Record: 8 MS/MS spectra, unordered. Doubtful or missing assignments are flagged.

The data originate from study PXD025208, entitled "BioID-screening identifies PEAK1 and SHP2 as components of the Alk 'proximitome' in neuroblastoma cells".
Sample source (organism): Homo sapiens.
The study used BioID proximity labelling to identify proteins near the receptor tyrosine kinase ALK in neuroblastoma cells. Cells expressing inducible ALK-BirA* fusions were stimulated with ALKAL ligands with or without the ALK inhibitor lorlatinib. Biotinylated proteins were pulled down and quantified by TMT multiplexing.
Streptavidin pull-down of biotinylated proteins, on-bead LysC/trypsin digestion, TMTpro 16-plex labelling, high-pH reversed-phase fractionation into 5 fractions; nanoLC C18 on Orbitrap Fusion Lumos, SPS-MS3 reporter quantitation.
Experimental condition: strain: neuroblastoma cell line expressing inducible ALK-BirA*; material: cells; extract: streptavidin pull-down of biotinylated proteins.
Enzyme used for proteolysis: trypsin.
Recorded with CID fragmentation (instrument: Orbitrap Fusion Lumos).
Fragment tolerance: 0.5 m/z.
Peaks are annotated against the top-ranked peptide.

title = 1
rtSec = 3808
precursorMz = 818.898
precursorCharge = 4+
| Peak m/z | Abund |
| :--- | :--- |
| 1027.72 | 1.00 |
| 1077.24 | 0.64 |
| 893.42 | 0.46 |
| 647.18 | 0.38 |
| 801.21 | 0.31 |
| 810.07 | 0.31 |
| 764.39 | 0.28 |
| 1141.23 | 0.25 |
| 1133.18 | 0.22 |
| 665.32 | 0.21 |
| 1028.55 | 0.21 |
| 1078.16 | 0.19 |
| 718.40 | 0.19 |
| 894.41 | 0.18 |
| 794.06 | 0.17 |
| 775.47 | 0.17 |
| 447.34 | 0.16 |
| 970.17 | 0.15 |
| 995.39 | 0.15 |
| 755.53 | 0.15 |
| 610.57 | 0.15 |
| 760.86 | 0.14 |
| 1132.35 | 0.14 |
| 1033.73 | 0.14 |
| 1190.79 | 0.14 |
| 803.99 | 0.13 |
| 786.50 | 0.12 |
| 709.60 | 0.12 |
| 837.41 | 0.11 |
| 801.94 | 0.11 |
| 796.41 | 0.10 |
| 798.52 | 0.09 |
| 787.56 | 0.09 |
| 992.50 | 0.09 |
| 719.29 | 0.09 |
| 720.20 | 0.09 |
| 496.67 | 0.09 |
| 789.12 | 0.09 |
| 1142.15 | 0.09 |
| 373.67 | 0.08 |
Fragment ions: 970.17 (y_16^2); 647.18 (y_16^3); 1027.72 (y_17^2); 1077.24 (y_18^2); 1141.23 (y_19^2); 1190.79 (y_20^2); 837.41 (y_21^3); 665.32 (b_4); 764.39 (b_5); 893.42 (b_6); 992.50 (b_7); 810.07 (b_13^2); 995.39 (b_24^3); 1033.73 (b_25^3); 801.21 (b_13-H2O^2); 894.41 (b_6 M+1)
Candidate peptides:
* (+304.21)-SGDTVEVQVN(+0.98)GNLVREPDHMELEEDR	medium
* (+304.21)-SGDTVEVQVNGN(+0.98)LVREPDHMELEEDR	very low
Too few site-determining ions to place the modification firmly.

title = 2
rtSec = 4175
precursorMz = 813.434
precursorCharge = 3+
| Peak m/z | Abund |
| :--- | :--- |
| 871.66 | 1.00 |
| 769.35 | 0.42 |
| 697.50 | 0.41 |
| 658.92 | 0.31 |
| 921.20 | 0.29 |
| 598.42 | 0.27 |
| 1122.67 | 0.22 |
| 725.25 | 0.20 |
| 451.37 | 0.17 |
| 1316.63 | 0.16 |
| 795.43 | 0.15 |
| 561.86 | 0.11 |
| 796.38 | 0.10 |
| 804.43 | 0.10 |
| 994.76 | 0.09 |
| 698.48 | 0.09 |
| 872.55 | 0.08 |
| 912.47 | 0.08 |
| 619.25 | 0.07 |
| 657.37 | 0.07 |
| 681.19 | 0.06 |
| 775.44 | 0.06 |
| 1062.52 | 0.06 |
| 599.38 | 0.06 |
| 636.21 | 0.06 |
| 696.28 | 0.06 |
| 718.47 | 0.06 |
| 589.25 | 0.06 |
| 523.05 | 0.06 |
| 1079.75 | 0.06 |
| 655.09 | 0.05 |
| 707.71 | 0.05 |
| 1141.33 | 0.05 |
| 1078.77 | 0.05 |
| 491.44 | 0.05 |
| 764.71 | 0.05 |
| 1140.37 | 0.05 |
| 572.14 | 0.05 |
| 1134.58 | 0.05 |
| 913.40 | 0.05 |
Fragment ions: 451.37 (y_1); 598.42 (y_2); 697.50 (y_3); 1122.67 (y_7); 561.86 (y_7^2); 619.25 (b_4); 718.47 (b_5); 775.44 (b_6); 1316.63 (b_10); 658.92 (b_10^2); 871.66 (b_14^2); 921.20 (b_15^2); 994.76 (b_16^2 or y_15-H2O^2); 599.38 (y_2 M+1); 698.48 (y_3 M+1)
Candidate peptides:
* (+304.21)-GAN(+0.98)AVGYTNYPDNVVFK(+304.21)	fairly high
PTMs: a TMTpro tag on the N-terminus, deamidation on N3 and a TMTpro tag on K17; Theoretical neutral mass: 2437.2775 Da; Order not shown by the fragments: G1-A4, Y7-Y10, P11-V14

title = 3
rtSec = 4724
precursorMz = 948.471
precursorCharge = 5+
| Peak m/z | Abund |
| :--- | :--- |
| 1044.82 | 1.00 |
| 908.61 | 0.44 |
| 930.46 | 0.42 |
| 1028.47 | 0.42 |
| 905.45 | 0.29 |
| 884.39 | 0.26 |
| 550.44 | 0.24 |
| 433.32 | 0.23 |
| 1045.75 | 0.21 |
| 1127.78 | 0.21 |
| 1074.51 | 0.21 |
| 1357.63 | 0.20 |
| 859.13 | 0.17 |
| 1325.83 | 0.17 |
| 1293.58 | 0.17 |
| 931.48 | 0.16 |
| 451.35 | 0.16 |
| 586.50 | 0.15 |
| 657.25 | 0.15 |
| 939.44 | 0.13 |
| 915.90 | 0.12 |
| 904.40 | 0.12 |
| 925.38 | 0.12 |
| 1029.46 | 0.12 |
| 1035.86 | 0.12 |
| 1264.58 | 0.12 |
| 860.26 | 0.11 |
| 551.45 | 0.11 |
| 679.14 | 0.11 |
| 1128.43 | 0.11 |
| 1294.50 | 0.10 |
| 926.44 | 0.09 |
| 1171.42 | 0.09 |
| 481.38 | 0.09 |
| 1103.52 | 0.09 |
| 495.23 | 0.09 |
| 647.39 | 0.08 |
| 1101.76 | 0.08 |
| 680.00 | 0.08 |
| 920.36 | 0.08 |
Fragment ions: 451.35 (y_1); 550.44 (y_2); 1044.82 (y_16^2); 433.32 (b_1); 586.50 (b_9^2); 1357.63 (b_11); 1325.83 (b_23^2); 551.45 (y_2 M+1)
Candidate peptides:
* (+304.21)-QPPGSEEAAGEPVQN(+0.98)GAPEEEQLPPESSYSLLAENSYVK(+304.21) at M+1	low
* (+304.21)-QPPGSEEAAGEPVQNGAPEEEQLPPESSYSLLAEN(+0.98)SYVK(+304.21) at M+1	very low

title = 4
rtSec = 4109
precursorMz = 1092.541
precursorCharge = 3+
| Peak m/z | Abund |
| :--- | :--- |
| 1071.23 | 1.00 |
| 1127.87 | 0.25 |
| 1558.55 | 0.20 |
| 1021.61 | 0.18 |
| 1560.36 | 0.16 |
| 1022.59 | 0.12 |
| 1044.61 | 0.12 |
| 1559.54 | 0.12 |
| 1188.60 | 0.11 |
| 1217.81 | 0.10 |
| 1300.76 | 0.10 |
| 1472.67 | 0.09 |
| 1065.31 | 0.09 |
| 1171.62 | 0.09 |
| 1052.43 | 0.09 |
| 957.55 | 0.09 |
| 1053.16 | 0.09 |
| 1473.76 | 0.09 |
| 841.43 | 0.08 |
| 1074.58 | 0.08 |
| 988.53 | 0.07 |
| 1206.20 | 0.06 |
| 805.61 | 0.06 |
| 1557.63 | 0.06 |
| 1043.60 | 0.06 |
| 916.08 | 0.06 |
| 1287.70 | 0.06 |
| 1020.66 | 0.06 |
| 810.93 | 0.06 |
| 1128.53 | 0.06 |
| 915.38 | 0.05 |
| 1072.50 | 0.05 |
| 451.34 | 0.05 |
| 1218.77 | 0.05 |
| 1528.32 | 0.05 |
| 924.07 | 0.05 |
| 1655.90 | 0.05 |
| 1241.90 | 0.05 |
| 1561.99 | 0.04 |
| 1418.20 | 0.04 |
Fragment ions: 451.34 (y_1); 841.43 (y_4); 1043.60 (y_6); 1171.62 (y_7); 1472.67 (y_10); 805.61 (y_11^2); 915.38 (y_13^2); 1127.87 (y_17^2); 1021.61 (b_8); 1052.43 (b_18^2); 1020.66 (y_15-H2O^2); 1217.81 (b_21^2 or b_10); 1022.59 (b_8 M+1); 1473.76 (y_10 M+1)
Candidate peptides:
* (+304.21)-SIM(+15.99)AAAGVPVVEGYHGEDQSDQC(+45.99)LK(+304.21) at M+1	fairly high
PTMs: a TMTpro tag on the N-terminus, oxidation on M3, methylthio (MMTS) blocking on C23 and a TMTpro tag on K25; Theoretical neutral mass: 3273.5965 Da; Order not shown by the fragments: S1-V8, P9-E12, G13-Y14, G16-D18, S20-D21, Q22-L24

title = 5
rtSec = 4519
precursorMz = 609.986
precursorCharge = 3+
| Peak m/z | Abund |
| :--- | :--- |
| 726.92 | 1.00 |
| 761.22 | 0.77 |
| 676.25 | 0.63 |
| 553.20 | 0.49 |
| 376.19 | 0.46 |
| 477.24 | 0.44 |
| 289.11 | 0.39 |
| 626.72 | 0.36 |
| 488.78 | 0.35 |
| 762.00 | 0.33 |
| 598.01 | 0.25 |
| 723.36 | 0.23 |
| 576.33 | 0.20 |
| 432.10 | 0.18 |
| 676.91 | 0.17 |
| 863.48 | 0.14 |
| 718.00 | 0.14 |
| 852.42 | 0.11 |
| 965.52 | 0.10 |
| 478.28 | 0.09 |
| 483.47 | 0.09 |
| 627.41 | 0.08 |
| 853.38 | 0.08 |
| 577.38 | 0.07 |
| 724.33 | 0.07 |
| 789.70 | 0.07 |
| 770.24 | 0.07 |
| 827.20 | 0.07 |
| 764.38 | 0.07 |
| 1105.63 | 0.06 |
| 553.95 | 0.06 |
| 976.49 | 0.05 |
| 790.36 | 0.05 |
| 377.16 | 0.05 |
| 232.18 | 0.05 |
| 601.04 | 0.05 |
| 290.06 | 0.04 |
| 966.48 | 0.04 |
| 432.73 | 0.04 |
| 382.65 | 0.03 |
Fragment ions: 232.18 (y_2); 289.11 (y_3); 376.19 (y_4); 477.24 (y_5); 576.33 (y_6); 723.36 (y_7); 852.42 (y_8); 965.52 (y_9); 483.47 (y_9^2); 764.38 (b_4); 382.65 (b_4^2); 863.48 (b_5); 976.49 (b_6); 488.78 (b_6^2); 1105.63 (b_7); 553.20 (b_7^2); 626.72 (b_8^2); 676.25 (b_9^2); 726.92 (b_10^2); 718.00 (b_10-H2O^2); 377.16 (y_4 M+1); 478.28 (y_5 M+1); 577.38 (y_6 M+1); 724.33 (y_7 M+1); 966.48 (y_9 M+1)
Candidate peptides:
* (+304.21)-SN(+0.98)QEVLEFVTSGGR	medium
* (+304.21)-SNQ(+0.98)EVLEFVTSGGR	very low
Too few site-determining ions to place the modification firmly.

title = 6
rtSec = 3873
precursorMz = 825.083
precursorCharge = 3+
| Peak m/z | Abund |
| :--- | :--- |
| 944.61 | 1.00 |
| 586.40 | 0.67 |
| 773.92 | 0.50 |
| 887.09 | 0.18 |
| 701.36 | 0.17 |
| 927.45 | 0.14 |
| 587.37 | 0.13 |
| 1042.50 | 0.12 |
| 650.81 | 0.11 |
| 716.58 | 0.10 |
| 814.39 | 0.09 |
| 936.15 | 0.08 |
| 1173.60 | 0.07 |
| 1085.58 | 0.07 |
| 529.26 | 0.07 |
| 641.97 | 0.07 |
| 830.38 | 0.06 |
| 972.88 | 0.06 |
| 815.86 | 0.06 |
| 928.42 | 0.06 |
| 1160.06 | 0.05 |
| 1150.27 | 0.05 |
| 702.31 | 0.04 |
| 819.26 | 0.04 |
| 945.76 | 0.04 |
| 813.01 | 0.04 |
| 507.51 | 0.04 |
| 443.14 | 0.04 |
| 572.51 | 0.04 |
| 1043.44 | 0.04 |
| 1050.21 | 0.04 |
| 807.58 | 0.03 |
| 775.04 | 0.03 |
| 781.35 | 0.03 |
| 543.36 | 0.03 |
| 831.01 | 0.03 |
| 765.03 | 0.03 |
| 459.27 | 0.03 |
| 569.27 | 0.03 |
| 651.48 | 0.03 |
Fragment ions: 529.26 (y_5); 586.40 (y_6); 701.36 (y_7); 814.39 (y_8); 927.45 (y_9); 1042.50 (y_10); 1173.60 (y_11); 651.48 (y_12^2); 650.81 (b_9^2); 716.58 (b_10^2); 773.92 (b_11^2); 830.38 (b_12^2); 887.09 (b_13^2); 944.61 (b_14^2); 972.88 (b_15^2); 1050.21 (b_17^2); 1150.27 (b_19^2); 569.27 (y_6-NH3); 702.31 (y_7 M+1); 928.42 (y_9 M+1); 1043.44 (y_10 M+1)
Candidate peptides:
* (+304.21)-RIP(+15.99)SEEAS(-18.01)QMDLLDGPGAER	medium

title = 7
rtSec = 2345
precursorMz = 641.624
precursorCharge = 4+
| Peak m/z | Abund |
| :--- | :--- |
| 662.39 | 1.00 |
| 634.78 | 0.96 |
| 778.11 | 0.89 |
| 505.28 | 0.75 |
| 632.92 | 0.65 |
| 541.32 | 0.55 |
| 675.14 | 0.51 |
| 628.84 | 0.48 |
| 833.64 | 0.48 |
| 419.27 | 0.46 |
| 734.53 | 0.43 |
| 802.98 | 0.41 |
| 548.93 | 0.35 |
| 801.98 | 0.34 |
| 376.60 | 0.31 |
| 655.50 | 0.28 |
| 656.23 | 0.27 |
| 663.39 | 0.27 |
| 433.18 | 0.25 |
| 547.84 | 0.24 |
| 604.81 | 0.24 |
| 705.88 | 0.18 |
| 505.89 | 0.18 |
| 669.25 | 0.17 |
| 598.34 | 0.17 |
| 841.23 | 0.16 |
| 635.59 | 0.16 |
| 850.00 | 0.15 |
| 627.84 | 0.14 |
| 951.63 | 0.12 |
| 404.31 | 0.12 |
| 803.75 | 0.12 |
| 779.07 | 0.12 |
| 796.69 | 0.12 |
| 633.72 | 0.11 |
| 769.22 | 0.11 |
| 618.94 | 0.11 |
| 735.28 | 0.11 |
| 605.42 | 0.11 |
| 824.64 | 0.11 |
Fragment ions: none made
Candidate peptides: no peptide assigned

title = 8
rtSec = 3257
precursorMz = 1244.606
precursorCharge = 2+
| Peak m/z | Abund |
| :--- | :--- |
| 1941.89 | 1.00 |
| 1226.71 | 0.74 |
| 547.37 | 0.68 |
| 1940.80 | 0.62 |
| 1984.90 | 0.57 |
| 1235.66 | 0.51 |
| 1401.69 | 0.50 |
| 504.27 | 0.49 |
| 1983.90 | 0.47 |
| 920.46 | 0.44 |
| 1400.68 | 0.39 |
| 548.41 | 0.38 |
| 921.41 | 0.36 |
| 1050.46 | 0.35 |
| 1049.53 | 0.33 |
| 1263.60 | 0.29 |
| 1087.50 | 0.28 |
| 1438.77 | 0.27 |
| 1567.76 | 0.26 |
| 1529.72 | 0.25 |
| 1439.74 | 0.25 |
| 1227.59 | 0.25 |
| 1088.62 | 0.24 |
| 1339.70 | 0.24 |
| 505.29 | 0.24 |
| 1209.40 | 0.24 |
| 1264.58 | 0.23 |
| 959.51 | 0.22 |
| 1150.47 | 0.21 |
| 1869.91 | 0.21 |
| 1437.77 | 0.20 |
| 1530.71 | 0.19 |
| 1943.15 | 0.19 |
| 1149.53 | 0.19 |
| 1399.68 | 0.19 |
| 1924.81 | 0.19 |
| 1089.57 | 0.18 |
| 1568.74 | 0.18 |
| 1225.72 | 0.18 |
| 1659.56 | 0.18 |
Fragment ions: 504.27 (y_4); 920.46 (y_8); 1049.53 (y_9); 1263.60 (y_11); 1400.68 (y_12); 1529.72 (y_13); 1940.80 (y_17); 547.37 (b_2); 1087.50 (b_7); 1339.70 (b_9); 1438.77 (b_10); 1567.76 (b_11); 1983.90 (b_15); 1088.62 (b_7 M+1); 1264.58 (y_11 M+1); 1439.74 (b_10 M+1); 1530.71 (y_13 M+1); 1568.74 (b_11 M+1); 1984.90 (b_15 M+1)
Candidate peptides:
* (+304.21)-LEPANEEHN(+0.98)VETAEDSEIR at M+1	low
* (+304.21)-LEPAN(+0.98)EEHNVETAEDSEIR at M+1	low